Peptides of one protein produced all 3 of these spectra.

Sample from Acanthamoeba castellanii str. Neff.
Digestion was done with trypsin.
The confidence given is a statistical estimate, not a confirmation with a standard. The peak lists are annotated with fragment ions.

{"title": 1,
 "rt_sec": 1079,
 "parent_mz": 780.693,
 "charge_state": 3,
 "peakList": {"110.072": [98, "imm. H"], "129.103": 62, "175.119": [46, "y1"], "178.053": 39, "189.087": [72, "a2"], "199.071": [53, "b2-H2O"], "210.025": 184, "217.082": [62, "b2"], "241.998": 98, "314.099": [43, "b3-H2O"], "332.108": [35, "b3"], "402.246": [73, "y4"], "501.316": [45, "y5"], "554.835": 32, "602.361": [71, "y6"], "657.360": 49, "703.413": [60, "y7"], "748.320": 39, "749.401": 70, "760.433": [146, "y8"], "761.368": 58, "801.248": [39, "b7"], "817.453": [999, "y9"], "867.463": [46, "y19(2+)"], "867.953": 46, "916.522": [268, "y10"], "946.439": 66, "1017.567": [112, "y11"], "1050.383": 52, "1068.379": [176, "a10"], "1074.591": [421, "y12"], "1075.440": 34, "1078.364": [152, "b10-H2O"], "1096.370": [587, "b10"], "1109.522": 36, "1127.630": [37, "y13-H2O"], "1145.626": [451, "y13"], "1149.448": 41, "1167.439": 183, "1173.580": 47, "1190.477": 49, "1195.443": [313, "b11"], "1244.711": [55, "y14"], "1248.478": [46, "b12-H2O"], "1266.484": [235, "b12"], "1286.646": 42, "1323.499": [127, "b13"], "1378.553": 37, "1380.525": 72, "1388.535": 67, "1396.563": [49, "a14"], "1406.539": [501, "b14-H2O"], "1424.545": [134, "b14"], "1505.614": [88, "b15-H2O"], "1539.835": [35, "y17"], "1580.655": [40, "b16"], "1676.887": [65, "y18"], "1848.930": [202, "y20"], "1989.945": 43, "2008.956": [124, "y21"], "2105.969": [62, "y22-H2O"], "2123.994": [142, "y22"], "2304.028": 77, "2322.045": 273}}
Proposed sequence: DTDC[+57.0215]N[+0.9840]GHGTHVAGTVGGTTVGVAR
Estimated confidence: 95%
Could also be: none

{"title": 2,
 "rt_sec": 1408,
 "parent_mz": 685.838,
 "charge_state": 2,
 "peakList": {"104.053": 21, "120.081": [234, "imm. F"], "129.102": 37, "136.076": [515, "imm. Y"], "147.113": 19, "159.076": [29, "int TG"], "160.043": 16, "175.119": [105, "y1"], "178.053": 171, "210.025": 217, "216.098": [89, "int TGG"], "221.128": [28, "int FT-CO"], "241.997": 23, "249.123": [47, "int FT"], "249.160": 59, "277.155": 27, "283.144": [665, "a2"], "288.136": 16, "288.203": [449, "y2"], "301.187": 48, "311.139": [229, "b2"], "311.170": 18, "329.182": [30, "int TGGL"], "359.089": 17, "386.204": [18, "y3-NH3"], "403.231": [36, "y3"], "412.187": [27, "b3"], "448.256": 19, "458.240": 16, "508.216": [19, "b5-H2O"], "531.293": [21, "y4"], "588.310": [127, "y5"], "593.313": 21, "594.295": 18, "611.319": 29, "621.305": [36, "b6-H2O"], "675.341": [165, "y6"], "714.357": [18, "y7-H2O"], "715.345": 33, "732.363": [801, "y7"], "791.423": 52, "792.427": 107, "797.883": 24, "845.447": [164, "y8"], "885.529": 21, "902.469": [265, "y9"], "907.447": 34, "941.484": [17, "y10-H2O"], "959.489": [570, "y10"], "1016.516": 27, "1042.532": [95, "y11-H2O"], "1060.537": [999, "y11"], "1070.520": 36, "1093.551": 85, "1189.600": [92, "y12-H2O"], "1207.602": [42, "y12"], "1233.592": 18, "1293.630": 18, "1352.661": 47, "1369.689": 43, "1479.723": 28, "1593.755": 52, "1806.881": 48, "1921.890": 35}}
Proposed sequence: YFTGGLGSGQDIR
Estimated confidence: 99%
Could also be: none

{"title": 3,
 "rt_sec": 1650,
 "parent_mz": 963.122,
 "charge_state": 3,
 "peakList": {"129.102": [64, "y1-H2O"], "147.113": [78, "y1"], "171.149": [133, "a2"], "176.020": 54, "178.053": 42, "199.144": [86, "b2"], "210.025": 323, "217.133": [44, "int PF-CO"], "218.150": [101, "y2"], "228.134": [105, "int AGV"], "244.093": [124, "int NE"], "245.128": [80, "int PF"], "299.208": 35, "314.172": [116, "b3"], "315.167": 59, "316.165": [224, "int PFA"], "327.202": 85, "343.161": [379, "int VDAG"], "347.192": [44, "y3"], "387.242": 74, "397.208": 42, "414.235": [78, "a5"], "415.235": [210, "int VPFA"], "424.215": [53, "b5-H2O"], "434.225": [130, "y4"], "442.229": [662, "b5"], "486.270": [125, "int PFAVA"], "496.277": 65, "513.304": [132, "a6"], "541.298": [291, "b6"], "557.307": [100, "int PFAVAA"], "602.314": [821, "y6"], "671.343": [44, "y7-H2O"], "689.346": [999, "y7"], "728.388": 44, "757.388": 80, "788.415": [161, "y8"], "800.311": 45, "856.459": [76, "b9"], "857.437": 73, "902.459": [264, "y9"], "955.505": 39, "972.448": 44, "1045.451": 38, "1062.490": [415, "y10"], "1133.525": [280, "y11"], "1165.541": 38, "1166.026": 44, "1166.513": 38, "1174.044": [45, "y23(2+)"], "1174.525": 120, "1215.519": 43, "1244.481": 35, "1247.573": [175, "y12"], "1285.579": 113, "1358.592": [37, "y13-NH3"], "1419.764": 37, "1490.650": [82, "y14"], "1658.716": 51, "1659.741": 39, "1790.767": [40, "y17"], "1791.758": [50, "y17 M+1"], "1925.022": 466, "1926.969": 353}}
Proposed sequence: VVDAGVPFAVAAGNEDQNAC[+57.0215]NVSPASEAK
Estimated confidence: 99%
Could also be: none

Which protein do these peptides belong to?
Peptidase S8 and S53 subtilisin kexin sedolisin, putative (ACA1_223330, L8GSQ9).

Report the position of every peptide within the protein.
DTDCNGHGTHVAGTVGGTTVGVAR (195-218), VVDAGVPFAVAAGNEDQNACNVSPASEAK (278-306), YFTGGLGSGQDIR (314-326).

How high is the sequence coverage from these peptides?
66 of 423 amino acid residues (16%).